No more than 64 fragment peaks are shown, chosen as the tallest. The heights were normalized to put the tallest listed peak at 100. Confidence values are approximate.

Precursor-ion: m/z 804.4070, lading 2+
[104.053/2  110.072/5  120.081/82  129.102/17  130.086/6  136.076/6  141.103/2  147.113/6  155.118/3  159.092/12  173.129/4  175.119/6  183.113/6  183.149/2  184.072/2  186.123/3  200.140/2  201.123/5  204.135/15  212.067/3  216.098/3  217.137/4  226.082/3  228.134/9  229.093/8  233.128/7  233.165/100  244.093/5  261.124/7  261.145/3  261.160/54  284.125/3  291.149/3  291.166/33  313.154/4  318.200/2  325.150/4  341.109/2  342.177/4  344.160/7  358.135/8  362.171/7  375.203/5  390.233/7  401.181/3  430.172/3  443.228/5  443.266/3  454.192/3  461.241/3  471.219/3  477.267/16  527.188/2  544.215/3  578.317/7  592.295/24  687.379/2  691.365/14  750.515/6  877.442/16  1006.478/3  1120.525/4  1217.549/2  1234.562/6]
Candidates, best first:
#1 LFINNEWVDSVSGK: 0.99
Elemental formula: C73H110N18O23
Error: +0.2 ppm
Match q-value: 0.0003
Neutral mass: 1606.799 Da
Stretches of unproven order: L1-F2
Explained peaks: 120.08 is immonium F | 129.10 is y(1)-H2O+ | 130.09 is y(1)-NH3+ | 147.11 is y(1)+ | 159.09 is immonium W | 186.12 is y(2)-H2O+ | 200.14 is internal IN-CO | 204.14 is y(2)+ | 216.10 is internal NE-CO | 226.08 is internal NE-H2O | 228.13 is internal IN | 229.09 is internal NN | 233.17 is a(2)+ | 244.09 is internal NE | 261.16 is b(2)+ | 291.17 is y(3)+ | 342.18 is internal INN | 358.14 is internal NNE | 375.20 is internal FIN | 390.23 is y(4)+ | 401.18 is internal WVD | 430.17 is internal NEW | 471.22 is internal INNE | 477.27 is y(5)+ | 544.22 is internal NNEW | 592.30 is y(6)+ | 691.37 is y(7)+ | 877.44 is y(8)+ | 1006.48 is y(9)+ | 1120.53 is y(10)+ | 1217.55 is y(11)-NH3+ | 1234.56 is y(11)+

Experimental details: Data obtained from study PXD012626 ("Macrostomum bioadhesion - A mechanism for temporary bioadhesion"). The sample analysed here came from Macrostomum lignano. Recorded for this sample: strain: DV1. Protease used: trypsin. Acquisition: HCD on Q Exactive.